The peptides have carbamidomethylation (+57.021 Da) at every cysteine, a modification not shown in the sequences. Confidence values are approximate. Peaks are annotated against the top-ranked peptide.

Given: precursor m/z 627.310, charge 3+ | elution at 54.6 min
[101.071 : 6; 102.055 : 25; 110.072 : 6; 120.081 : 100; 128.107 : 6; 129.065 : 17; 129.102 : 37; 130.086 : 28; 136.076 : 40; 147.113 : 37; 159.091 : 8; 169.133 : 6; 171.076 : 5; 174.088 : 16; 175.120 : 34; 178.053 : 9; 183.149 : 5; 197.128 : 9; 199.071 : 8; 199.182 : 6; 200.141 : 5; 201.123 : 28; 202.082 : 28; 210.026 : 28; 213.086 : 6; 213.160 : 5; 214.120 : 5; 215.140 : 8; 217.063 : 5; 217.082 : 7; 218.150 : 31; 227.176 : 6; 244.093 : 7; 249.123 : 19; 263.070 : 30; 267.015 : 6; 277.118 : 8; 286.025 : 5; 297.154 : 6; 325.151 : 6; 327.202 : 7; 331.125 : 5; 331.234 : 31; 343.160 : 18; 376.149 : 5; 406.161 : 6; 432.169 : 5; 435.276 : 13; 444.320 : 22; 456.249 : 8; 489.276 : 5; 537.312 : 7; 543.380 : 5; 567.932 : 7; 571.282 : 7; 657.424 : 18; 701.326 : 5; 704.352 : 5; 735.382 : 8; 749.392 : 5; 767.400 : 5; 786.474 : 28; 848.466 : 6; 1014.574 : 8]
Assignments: 147.113 = y1 +K, 218.150 = y2 +A, 331.234 = y3 +L, 444.320 = y4 +I, 543.380 = y5 +V, 657.424 = y6 +N, 786.474 = y7 +E, 1014.574 = y9 +DI, 202.082 = b2 +NS, 331.125 = b3 +E, 432.169 = b4 +T, 129.102 = y1-H2O, 130.086 = y1-NH3, 200.141 = y2-H2O, 201.123 = y2-NH3, 174.088 = a2, 325.151 = int. ENV-H2O, 327.202 = int. NVI, 343.160 = int. ENV, 102.055 = imm(E)
Call: NSETSSLM[+15.9949]DIENVILAK - very likely, 90%
Calculated mass: 1878.9245 Da; Explained intensity: 43%; Bonds covered: 11 of 16; Organism: Homo sapiens; Observed mass: 1878.908 Da; Stretches of unproven order: N1-S2, S5-M8, D9-I10

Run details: Sample: Homo sapiens. Conditions of this sample: material: ejaculated spermatozoa. Proteolysis: trypsin. The peptide ions were fragmented by HCD.